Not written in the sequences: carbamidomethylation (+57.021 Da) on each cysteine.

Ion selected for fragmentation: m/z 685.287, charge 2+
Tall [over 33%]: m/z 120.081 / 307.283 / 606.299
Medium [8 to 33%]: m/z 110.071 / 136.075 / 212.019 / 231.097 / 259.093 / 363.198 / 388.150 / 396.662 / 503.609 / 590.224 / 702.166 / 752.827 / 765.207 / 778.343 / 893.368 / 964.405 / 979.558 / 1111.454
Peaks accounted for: y(3)+ 363.198; y(5)+ 606.299; y(7)+ 778.343; y(8)+ 893.368; y(9)+ 964.405; b(2)+ 259.093; b(3)-H2O+ 388.150; a(2)+ 231.097; imm(F) 120.081
Top candidate: EEFADGDGWTSR
Probability: 0.99
Not ruled out: none close
PTMs: none; Monoisotopic mass: 1368.5582 Da; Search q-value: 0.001; Precursor neutral mass: 1368.559 Da; Order taken from the database: G6-D7, G8-W9, T10-R12

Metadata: The sample was prepared from Ixodes ricinus. Pooled ticks were crushed in PBS with protease inhibitor, then reduced, alkylated and cleaned by SP3. Trypsin/Lys-C digest; nano C18 LC with a 66 min gradient; Q Exactive data-dependent acquisition, top 12. Enzyme used for proteolysis: trypsin. Spectra from Q Exactive HF, fragmentation method HCD.